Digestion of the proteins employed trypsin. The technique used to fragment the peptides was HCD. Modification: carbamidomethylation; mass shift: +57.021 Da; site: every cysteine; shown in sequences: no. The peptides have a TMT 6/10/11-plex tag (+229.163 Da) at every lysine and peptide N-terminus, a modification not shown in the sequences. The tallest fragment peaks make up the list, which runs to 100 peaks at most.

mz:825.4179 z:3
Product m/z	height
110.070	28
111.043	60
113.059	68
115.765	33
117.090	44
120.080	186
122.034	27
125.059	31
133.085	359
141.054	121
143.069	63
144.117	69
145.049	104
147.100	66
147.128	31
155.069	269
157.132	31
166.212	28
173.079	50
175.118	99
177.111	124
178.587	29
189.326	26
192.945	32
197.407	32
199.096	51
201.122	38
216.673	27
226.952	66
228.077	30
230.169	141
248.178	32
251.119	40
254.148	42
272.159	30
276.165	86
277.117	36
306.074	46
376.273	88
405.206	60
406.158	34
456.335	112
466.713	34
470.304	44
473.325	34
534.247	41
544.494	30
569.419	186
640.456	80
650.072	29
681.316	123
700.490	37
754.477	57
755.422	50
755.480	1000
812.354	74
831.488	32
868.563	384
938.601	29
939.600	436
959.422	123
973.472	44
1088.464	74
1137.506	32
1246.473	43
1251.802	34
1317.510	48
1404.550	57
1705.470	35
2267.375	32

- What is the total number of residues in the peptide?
  19 amino acid residues.

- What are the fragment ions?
  120.080 (imm. F); 175.118 (y1); 201.122 (IS internal); 230.169 (cleaved tag); 254.148 (AIS-H2O internal); 272.159 (AIS internal); 276.165 (y2); 277.117 (EF internal); 405.206 (y3); 406.158 (FEE internal); 456.335 (b2); 534.247 (y4); 569.419 (b3); 640.456 (b4); 681.316 (y5); 755.480 (b5); 868.563 (b6); 939.600 (b7); 1246.473 (y9-H2O); 1317.510 (y10-H2O); 1404.550 (y11-H2O)

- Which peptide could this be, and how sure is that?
  LLIADLAISACEFM(ox)FEETR
Estimated confidence: high

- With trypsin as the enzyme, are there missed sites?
  No.